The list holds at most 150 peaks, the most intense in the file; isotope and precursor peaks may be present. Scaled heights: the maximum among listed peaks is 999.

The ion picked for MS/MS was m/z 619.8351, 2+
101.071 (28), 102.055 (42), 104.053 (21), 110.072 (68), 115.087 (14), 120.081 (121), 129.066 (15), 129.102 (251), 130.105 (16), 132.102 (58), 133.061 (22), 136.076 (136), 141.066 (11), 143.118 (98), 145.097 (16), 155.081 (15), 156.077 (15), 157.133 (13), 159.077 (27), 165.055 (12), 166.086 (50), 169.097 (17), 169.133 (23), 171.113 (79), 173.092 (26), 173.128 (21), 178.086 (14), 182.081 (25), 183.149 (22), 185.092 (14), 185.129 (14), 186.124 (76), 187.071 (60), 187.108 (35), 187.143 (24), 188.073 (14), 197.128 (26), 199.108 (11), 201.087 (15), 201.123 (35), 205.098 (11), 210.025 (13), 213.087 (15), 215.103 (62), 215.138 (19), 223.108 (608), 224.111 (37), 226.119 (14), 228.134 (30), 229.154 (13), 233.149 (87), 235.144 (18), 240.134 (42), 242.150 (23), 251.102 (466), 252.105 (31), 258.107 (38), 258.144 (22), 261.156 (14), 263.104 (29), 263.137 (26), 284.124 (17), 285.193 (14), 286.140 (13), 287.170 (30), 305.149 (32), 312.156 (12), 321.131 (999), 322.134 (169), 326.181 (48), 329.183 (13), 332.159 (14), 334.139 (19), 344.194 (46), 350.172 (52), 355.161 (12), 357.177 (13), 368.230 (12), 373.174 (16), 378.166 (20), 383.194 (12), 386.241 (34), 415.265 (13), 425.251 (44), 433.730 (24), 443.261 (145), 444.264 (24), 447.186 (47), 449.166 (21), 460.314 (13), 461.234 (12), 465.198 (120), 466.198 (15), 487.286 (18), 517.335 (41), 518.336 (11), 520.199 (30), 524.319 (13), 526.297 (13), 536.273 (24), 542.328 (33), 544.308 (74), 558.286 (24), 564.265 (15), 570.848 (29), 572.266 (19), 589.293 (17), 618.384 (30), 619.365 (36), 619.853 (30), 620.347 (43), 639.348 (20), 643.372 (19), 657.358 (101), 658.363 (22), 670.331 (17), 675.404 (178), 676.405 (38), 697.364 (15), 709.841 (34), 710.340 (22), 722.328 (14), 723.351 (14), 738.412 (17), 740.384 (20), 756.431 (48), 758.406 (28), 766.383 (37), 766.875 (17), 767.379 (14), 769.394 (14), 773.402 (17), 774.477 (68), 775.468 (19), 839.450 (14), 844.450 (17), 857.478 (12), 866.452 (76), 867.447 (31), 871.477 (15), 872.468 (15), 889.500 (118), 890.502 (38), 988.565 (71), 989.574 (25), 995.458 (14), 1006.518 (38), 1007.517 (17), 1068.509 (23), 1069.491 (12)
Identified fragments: 132.102 (y1+); 136.076 (immonium Y); 215.138 (y2-H2O+); 223.108 (a2+); 224.111 (a2+ isotope); 233.149 (y2+); 240.134 (VGT-H2O internal); 251.102 (b2+); 252.105 (b2+ isotope); 258.144 (VGT internal); 285.193 (GKV internal); 287.170 (TGK internal); 332.159 (b3-H2O+); 344.194 (GTGK internal); 350.172 (b3+); 373.174 (DVGT internal); 378.166 (YVD internal); 386.241 (TGKV internal); 447.186 (b4-H2O+); 460.314 (y4+); 465.198 (b4+); 466.198 (b4+ isotope); 517.335 (y5+); 518.336 (y5+ isotope); 536.273 (a5+); 564.265 (b5+); 675.404 (y7+); 676.405 (y7+ isotope); 722.328 (b7+); 774.477 (y8+); 871.477 (y9-H2O+); 872.468 (y9-NH3+); 889.500 (y9+); 890.502 (y9+ isotope); 988.565 (y10+); 989.574 (y10+ isotope); 1006.518 (b10+); 1007.517 (b10+ isotope)
Possible peptides: {"SYVDVGTGKVTL": 0.99}
Error: +0.2 ppm; Share of listed intensity explained: 37%; Backbone bonds with an ion: 8 of 11; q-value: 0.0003; Taxon: Homo sapiens; Observed mass: 1237.656 Da; Stretches of unproven order: S1-Y2, G6-T7, K9-V10

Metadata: The sample derives from Homo sapiens. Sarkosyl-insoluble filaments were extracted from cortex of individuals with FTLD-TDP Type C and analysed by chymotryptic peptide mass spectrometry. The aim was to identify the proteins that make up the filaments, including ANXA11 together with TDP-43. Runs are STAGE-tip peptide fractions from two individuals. The sample: material: prefrontal cortex, sarkosyl-insoluble filament extract; clinical group: FTLD-TDP type C; extract: sarkosyl-insoluble, chymotrypsin digest; fraction: 3. For digestion, chymotrypsin was used. The instrument in this experiment was Q Exactive Plus; ions were fragmented by HCD.